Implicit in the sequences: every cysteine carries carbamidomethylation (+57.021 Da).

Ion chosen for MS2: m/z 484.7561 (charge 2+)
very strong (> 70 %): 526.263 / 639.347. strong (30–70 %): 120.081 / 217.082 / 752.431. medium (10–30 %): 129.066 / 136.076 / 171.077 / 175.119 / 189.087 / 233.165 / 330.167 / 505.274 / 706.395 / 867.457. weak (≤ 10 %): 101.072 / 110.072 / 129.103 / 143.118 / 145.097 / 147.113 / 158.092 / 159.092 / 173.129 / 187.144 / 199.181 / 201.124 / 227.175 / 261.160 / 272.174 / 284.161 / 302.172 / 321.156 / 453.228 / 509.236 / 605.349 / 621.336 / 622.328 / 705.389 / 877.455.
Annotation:
m/z 175.12: y1
m/z 526.26: y4
m/z 639.35: y5
m/z 752.43: y6
m/z 867.46: y7
m/z 217.08: b2
m/z 330.17: b3
m/z 158.09: y1-NH3
m/z 321.16: y2-NH3
m/z 509.24: y4-NH3
m/z 621.34: y5-H2O
m/z 189.09: a2
m/z 302.17: a3
m/z 173.13: internal LS-CO
m/z 199.18: internal IL-CO
m/z 201.12: internal LS
m/z 227.18: internal IL
m/z 136.08: imm. Y
Interpretation: TDILSTYR
Confidence in the match: confident, 99%
Other contenders: n/a
Modified residues: none
Chemical formula: C42H69N11O15
Calculated mass: 967.4975 Da
Precursor error: +0.2 ppm
Bond coverage: 5 of 7
From protein: Translation initiation factor, putative (Tb05.26K5.1010, Q57ZT3)
Organism: Trypanosoma brucei
Observed mass: 967.498 Da

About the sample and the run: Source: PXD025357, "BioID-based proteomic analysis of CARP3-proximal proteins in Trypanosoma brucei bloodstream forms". The analysed material came from Trypanosoma brucei. Sample details: material: cells; time: bloodstream form. enzyme=trypsin. The mass spectrometer used for acquisition was Q Exactive. Peaks come from MaxQuant's processed lists, in which most multiply charged fragments are given as 1+.